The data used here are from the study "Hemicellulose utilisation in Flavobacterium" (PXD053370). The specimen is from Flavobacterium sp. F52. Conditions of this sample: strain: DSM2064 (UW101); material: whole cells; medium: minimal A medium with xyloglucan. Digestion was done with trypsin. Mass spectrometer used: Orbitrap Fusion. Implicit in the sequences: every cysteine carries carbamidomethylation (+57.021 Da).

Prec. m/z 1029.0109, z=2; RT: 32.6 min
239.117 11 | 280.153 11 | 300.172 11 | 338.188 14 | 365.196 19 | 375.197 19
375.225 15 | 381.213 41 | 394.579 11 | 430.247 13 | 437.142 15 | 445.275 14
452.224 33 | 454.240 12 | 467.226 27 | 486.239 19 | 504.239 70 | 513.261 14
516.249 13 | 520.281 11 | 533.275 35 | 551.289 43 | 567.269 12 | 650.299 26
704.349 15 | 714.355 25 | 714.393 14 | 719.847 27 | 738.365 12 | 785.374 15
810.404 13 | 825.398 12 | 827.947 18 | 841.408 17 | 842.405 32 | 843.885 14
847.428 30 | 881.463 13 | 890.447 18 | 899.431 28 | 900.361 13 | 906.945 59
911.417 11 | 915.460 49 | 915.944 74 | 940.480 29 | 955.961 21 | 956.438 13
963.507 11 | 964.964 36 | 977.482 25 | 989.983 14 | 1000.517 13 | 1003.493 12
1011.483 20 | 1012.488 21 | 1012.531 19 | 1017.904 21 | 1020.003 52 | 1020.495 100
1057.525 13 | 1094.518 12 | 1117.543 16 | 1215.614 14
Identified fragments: [(375.20, "y3 +NNK"), (504.24, "y4 +E"), (704.35, "y6 +TV"), (841.41, "y7 +H"), (940.48, "y8 +V"), (1215.61, "y10 +QF"), (915.46, "y15^2"), (365.20, "b3 +NIH"), (452.22, "b4 +S"), (551.29, "b5 +V"), (714.36, "b6 +Y"), (842.41, "b7 +Q"), (1117.54, "b9 +QF"), (955.96, "b16^2"), (486.24, "y4-H2O"), (906.95, "y15-NH3^2"), (533.28, "b5-H2O"), (825.40, "b7-NH3"), (1020.00, "prec-H2O^2"), (1020.50, "prec-NH3^2"), (467.23, "internal HTVE")]
Assignment: NIHSVYQQFVHTVENNK (0.99)
Mods: none; Formula: C91H137N27O28; Mass error: -2.6 ppm; Backbone bonds with an ion: 12 of 16; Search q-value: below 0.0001; Observed mass: 2056.007 Da; Order taken from the database: N1-I2, Q8-F9, T12-V13